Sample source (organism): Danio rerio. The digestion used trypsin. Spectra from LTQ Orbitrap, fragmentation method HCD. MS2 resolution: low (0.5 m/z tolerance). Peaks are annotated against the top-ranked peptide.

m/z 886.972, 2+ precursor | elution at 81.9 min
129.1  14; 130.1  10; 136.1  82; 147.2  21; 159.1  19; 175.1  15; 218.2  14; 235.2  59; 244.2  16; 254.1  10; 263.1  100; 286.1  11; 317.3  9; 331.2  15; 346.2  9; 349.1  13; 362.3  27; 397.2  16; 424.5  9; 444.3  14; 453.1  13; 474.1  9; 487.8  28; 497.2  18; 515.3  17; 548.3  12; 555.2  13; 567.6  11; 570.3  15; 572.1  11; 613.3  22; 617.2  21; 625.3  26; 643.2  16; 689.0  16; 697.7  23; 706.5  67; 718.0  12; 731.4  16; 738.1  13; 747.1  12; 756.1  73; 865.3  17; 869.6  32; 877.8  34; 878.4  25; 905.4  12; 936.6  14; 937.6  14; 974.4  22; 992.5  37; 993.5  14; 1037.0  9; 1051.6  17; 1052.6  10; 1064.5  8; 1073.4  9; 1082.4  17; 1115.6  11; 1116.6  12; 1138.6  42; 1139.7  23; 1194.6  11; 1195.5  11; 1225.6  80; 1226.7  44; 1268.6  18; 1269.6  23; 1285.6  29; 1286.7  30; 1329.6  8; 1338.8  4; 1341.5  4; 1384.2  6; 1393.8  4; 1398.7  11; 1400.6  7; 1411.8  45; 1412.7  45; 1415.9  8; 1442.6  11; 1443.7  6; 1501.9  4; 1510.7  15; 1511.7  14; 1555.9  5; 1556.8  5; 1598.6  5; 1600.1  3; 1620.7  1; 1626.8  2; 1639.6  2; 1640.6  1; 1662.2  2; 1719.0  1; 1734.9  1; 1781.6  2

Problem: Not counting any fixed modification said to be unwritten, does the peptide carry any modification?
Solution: Modifications to report: none.

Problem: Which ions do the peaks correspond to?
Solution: {"y1 +K": 147.2, "y2 +A": 218.2, "y3 +L": 331.2, "y4 +L": 444.3, "y5 +A": 515.3, "y8 +NHV": 865.3, "y9 +A": 936.6, "y10 +D": 1051.6, "y11 +S": 1138.6, "y12 +S": 1225.6, "y12^2": 613.3, "y13 +W": 1411.8, "y13^2": 706.5, "y14 +V": 1510.7, "y14^2": 756.1, "b2 +YV": 263.1, "b3 +V": 362.3, "b4 +W": 548.3, "b12": 1329.6, "b13 +L": 1442.6, "b14 +L": 1555.9, "b15 +A": 1626.8, "y1-H2O": 129.1, "y5-H2O": 497.2, "y13-H2O": 1393.8, "b5-H2O": 617.2, "a2": 235.2, "parent-H2O^2": 877.8, "immonium W": 159.1, "y10 iso1": 1052.6, "y11 iso1": 1139.7, "y12 iso1": 1226.7, "y13 iso1": 1412.7, "b13 iso1": 1443.7, "y14 iso1": 1511.7, "b14 iso1": 1556.8}

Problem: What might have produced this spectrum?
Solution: YVVWSSDANHVALLAK
Reliability: confident, 99%